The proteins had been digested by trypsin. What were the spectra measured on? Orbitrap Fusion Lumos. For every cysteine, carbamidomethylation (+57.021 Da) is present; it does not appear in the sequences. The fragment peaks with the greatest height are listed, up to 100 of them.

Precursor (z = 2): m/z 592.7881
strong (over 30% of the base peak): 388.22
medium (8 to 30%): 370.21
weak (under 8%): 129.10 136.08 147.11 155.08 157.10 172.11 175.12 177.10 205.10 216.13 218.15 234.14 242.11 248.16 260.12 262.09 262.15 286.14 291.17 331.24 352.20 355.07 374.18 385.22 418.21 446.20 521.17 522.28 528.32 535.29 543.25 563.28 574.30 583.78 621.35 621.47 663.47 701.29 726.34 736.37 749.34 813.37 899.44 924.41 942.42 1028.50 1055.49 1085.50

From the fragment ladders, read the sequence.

The precursor ion (m/z 592.7881, charge 2+) has a neutral mass of 1183.562 Da.

We read the y series from the C-terminus, starting from water plus a proton (19.018):
y1 147.11: +128.09 = K
y2 248.16: +101.05 = T
y3 385.22: +137.06 = H
y4 522.28: +137.06 = H
y5 621.35: +99.07 = V
y6 736.37: +115.02 = D
y7 899.44: +163.07 = Y
y 1085.50: +186.06 = maybe W, or A + D, or E + G; order not shown
From the end of the y ladder to the whole peptide (MH+): 99.07 = V

The b series is read from the N-terminus and starts from a proton (1.007):
b 157.10: +156.09 = maybe R, or G + V; order not shown
b 286.14: +129.04 = E

Given the precursor mass, the b ion at 157.10 and the y ion at 1085.50 break bonds that are 57.02 apart: G

Record: peptide VGEYDVHHTK, matched; mass 1183.562 Da, calculated.

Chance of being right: 99%
Fragment ions:
mz,ion
129.10,a2
136.08,Imm-Y
147.11,y1
157.10,b2
248.16,y2
286.14,b3
385.22,y3
522.28,y4
543.25,y9²⁺
583.78,precursor-H2O²⁺
621.35,y5
736.37,y6
899.44,y7
1085.50,y9